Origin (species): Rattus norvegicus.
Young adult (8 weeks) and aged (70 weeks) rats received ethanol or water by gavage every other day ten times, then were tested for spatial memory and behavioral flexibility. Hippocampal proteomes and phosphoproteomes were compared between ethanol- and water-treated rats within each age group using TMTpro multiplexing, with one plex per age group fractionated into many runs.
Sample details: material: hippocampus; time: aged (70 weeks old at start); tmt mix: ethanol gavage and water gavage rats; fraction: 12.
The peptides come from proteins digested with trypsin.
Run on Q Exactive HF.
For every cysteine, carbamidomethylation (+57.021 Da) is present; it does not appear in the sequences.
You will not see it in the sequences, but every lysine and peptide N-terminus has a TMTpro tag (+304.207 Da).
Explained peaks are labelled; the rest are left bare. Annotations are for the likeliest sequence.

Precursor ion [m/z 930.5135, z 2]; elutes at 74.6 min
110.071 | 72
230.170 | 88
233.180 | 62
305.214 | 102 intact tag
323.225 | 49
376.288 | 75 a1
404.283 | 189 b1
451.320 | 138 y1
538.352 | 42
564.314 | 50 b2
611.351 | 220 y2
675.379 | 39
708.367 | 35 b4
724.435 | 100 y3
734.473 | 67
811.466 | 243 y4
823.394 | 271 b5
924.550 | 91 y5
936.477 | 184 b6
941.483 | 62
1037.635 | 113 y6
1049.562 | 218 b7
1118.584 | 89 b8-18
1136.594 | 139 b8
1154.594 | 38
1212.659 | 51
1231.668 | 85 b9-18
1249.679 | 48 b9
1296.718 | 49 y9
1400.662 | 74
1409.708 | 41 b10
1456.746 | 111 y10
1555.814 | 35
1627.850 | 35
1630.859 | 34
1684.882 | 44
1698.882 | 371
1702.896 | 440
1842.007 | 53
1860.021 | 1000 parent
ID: VCGSN[Deamidated]LLSICK
How sure: very strong
Alternatives: none
PTMs: deamidation on N5; Chemical formula: C67[13C]14H140N16[15N]4O24S2; Theoretical neutral mass: 1859.0142 Da; Precursor mass error: -0.9 ppm; Measured neutral mass: 1859.012 Da